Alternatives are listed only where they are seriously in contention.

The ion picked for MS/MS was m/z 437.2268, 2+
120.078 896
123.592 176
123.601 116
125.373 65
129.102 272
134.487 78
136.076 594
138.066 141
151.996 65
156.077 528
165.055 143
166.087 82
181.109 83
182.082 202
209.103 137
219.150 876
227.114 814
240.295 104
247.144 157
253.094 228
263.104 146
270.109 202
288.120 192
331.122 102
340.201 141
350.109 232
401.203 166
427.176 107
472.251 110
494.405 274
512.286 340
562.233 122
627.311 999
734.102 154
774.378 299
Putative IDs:
#1 VFDTAIAH - near certain, 99%
PTMs: none | Molecular formula: C40H60N10O12 | Bonds covered: 6 of 7 | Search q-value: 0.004 | Protein match: E3 ubiquitin-protein ligase SIAH2 (SIAH2, O43255) | Position in protein: 298-305 | Organism: Homo sapiens | Neutral mass: 872.439 Da
Marked peaks:
120.078 896 ?
123.592 176 ?
123.601 116 ?
125.373 65 ?
129.102 272 ?
134.487 78 ?
136.076 594 ?
138.066 141 y1-H2O
151.996 65 ?
156.077 528 y1
165.055 143 ?
166.087 82 ?
181.109 83 ?
182.082 202 ?
209.103 137 y2-H2O
219.150 876 a2
227.114 814 y2
240.295 104 ?
247.144 157 b2
253.094 228 ?
263.104 146 int. FD
270.109 202 int. DTA-H2O
288.120 192 int. DTA
331.122 102 ?
340.201 141 y3
350.109 232 ?
401.203 166 int. DTAI
427.176 107 ?
472.251 110 ?
494.405 274 ?
512.286 340 y5
562.233 122 ?
627.311 999 y6
734.102 154 ?
774.378 299 y7

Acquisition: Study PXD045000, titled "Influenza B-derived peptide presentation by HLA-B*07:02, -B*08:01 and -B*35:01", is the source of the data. Material from Homo sapiens was analysed. Conditions of this sample: strain: C1R.B*35:01; material: B-lymphoblastoid cells; genotype: transfected with HLA-B*35:01; treatment: uninfected; extract: HLA class I peptides immunopurified with W6/32 antibody; fraction: pool 3. The peptides under study were measured in the absence of a protease digestion step. Instrument for these spectra: Q Exactive.